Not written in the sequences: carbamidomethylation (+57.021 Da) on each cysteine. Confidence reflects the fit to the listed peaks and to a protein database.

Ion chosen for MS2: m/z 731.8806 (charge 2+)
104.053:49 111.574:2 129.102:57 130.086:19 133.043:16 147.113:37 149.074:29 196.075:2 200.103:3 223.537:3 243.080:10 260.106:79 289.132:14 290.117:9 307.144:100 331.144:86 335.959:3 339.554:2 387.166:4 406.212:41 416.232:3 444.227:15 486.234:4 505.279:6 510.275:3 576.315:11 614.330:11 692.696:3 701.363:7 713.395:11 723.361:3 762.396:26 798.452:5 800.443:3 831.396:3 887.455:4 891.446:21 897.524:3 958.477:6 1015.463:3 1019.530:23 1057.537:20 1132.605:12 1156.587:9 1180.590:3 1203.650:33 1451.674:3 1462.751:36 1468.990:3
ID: MQALKEWAVVCK
Reliability: very high
Modifications: only the fixed ones | Elemental formula: C65H107N17O17S2 | Explained intensity: 88% | Observed mass: 1461.747 Da
Fragment ions: 307.14 y2, 331.14 b3, 260.11 b2, 129.10 y1-H2O, 104.05 imm. M, 406.21 y3, 147.11 y1, 1462.75 p, 1203.65 y10, 762.40 y6, 1019.53 y8, 891.45 y7, 1057.54 b9, 130.09 y1-NH3, 133.04 imm. C(cam), 444.23 b4, 289.13 y2-H2O, 1132.61 y9, 576.32 y5, 243.08 b2-NH3, 290.12 y2-NH3, 701.36 b6, 505.28 y4, 958.48 b8, 387.17 int(EWA), 486.23 int(EWAV), 887.46 b7, 510.28 y8++, 723.36 p-NH3++, 200.10 int(QA), 416.23 a4

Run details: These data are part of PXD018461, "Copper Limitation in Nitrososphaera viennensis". The sample analysed here came from Nitrososphaera viennensis EN76. Experimental condition: strain: EN76; material: cells; treatment: copper limitation (TETA chelator); time: 13 days; extract: TRIzol protein extract. Cleaved with trypsin. MS/MS acquired on Q Exactive Plus. The software merged each recognised isotope cluster into one peak at charge 1.